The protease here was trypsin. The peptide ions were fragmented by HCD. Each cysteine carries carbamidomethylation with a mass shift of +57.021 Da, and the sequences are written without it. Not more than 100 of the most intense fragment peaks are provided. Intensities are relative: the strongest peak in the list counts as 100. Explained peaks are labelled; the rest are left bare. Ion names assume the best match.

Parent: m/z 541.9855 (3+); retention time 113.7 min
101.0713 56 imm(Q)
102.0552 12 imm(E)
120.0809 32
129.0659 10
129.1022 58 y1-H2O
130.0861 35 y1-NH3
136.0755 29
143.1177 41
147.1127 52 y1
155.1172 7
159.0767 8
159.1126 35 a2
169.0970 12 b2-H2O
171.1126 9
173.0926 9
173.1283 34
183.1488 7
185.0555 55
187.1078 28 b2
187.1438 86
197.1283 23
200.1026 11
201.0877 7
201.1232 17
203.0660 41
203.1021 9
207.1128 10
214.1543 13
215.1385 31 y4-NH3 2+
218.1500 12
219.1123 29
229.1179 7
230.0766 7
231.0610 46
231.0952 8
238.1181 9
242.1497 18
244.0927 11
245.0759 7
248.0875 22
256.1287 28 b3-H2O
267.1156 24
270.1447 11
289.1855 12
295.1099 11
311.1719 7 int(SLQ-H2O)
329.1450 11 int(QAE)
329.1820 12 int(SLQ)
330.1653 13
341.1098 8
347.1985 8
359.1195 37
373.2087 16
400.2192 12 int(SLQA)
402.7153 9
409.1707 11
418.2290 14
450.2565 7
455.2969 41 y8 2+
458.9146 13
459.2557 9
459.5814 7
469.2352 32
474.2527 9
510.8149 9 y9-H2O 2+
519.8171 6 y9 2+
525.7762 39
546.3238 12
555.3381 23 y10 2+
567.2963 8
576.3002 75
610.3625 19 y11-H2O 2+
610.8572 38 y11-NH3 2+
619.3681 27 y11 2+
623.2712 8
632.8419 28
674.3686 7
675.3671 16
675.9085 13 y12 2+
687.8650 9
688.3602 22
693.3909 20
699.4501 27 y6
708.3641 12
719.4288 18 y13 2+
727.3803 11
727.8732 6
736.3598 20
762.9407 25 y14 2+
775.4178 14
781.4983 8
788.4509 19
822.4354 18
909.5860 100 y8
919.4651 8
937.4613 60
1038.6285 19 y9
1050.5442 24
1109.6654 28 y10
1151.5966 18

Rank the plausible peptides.
VSSLQAEPLPRLSVK
Match confidence: 99%
Other candidates: none in contention
Likely co-fragmented peptide: DDQITLDEFKEAAK, charge 3, m/z 541.60; its peaks: y2 218.1500, b2 231.0610, y3 289.1855, b3 359.1195, y4 418.2290, y5 546.3238, y6 693.3909, y7 822.4354, y8 937.4613, y9 1050.5442, y10 1151.5966